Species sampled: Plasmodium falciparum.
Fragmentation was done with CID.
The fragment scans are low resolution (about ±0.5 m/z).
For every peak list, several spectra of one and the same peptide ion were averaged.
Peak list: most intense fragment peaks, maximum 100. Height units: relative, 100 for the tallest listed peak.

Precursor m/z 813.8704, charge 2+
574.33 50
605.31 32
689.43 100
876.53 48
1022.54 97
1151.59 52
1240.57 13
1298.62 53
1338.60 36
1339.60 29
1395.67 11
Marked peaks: 574.33: y5, 605.31: b5, 689.43: y6, 1022.54: y8, 1151.59: y9, 1298.62: y10, 1338.60: b10, 1339.60: b10 M+1, 1395.67: b11
Leading candidate: DNVFEFWDWVGGR, probability 0.99
Share of listed intensity explained: 88%
Bond coverage: 7 of 12
Stretches of unproven order: D1-V3, F6-W7, W9-V10, G12-R13